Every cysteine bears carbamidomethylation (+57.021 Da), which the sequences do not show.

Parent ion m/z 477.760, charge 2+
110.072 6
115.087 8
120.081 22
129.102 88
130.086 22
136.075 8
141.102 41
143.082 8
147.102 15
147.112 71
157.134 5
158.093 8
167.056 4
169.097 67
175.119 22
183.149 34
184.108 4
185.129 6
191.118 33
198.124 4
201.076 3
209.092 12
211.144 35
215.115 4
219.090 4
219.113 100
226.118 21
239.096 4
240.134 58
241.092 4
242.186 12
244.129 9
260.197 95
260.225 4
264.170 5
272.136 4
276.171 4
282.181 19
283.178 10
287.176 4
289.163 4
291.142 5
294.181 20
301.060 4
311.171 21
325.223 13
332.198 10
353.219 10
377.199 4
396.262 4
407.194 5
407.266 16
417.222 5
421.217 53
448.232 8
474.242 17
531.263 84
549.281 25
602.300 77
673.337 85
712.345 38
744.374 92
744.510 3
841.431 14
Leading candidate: LPAAAGGGAGGR
Confidence: 0.99
Modified residues: none | Elemental formula: C39H67N15O13 | Calculated mass: 953.5043 Da | Intensity explained: 44% | Bonds covered: 9 of 11 | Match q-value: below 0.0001 | Species: Chlamydomonas reinhardtii | Measured neutral mass: 953.505 Da | Order not fixed by the main ion series: G8-A9
Identified fragments: 158.093 is y1-NH3 | 175.119 is y1 | 183.149 is a2 | 211.144 is b2 | 215.115 is y2-NH3 | 240.134 is int PAA | 264.170 is b3-H2O | 272.136 is y3-NH3 | 282.181 is b3 | 289.163 is y3 | 311.171 is int PAAA | 325.223 is a4 | 353.219 is b4 | 417.222 is y5 | 421.217 is y11^2 | 474.242 is y6 | 531.263 is y7 | 602.300 is y8 | 673.337 is y9 | 744.374 is y10 | 841.431 is y11

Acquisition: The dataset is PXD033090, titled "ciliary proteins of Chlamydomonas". Sample species: Chlamydomonas reinhardtii. Recorded for this sample: strain: 21gr (CC-1690, mt+); genotype: wild type; material: cilia. The proteins had been digested by trypsin. Tandem mass spectra were obtained on Q Exactive HF by means of HCD fragmentation.